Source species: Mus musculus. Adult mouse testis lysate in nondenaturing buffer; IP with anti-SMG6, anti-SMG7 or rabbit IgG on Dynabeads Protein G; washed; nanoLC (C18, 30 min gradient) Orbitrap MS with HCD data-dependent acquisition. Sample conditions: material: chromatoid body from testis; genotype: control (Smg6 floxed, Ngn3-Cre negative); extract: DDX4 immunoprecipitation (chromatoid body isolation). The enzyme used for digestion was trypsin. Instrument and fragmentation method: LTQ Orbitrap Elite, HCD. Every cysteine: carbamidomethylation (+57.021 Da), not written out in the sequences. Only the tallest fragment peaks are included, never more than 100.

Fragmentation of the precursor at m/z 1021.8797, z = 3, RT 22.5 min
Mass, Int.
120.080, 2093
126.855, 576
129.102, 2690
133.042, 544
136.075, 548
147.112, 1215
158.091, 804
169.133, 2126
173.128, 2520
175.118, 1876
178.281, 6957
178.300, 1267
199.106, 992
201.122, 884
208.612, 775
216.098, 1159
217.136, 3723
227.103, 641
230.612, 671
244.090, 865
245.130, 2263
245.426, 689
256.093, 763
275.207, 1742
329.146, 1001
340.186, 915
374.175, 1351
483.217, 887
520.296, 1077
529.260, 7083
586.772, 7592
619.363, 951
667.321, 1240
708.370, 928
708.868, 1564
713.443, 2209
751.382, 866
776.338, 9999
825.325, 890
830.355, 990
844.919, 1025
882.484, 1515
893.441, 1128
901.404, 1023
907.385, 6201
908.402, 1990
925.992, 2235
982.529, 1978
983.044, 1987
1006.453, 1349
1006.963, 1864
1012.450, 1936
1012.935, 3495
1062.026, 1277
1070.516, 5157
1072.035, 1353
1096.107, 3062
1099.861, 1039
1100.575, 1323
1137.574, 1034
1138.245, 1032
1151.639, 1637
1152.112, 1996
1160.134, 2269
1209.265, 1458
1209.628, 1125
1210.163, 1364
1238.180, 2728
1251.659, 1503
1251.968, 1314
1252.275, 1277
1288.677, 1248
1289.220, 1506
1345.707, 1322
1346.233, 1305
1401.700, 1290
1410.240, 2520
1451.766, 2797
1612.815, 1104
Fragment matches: 129.102 (y1-H2O) | 147.112 (y1) | 217.136 (a2) | 244.090 (int GEG) | 245.130 (b2) | 275.207 (y2) | 329.146 (int AAGE) | 340.186 (int PEL) | 374.175 (b3) | 483.217 (int PGAAGE) | 713.443 (y6) | 882.484 (y18²⁺) | 925.992 (y19²⁺) | 982.529 (y20²⁺) | 1096.107 (y22²⁺) | 1151.639 (y23-NH3²⁺) | 1160.134 (y23²⁺) | 1209.628 (y12-NH3) | 1238.180 (y25²⁺) | 1345.707 (y27²⁺) | 1410.240 (y28²⁺) | 1451.766 (y15) | 1612.815 (b15)
Likeliest peptide: IMENTGVQNLLSGRVPGAAGEGQAPELVKK, probable
Mass error: -0.3 ppm | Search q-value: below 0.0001 | Species: Mus musculus | Measured neutral mass: 3062.617 Da | Order not fixed by the main ion series: I1-M2, N4-T5, G6-V7, N9-L10, G13-V15, P16-A24, P25-V28